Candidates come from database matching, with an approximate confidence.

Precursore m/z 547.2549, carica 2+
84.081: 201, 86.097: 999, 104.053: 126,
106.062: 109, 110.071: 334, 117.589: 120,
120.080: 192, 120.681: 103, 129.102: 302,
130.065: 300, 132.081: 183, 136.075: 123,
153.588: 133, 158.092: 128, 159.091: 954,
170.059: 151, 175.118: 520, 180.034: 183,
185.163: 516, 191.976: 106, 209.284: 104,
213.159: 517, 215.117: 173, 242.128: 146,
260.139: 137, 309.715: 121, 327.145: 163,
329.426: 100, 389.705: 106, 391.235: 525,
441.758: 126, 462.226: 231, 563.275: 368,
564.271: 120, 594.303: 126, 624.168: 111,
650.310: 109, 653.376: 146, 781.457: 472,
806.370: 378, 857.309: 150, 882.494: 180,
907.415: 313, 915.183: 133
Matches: {"WTGWTTADR": "very high, 99%"}
PTMs: none | Elemental formula: C49H68N14O15 | Calculated monoisotopic mass: 1092.4989 Da | Matched intensity: 29% | Bond coverage: 5 of 8 | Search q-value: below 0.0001 | Source protein: Uncharacterized protein (NITMOv2_2498, A0A0K2GD89) | Species: Nitrospira moscoviensis
Peak identities:
175.118 → y1+
462.226 → y4+
563.275 → y5+
806.370 → y7+
907.415 → y8+
158.092 → y1-NH3+
327.145 → b3-H2O+
260.139 → a2+
159.091 → imm(W)

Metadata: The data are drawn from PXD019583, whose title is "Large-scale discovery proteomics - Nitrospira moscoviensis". This sample is of Nitrospira moscoviensis origin. The sample: run type: fraction series; strain: M-1; genome: NZ_CP011801.1; material: cells; medium: NOB mineral salts medium with nitrite; setting: membrane bioreactor, steady state; extract: soluble protein fraction, high pH reversed-phase fractionated; fraction: high pH fraction 8. Digestion enzyme: trypsin. The spectra were recorded on Q Exactive.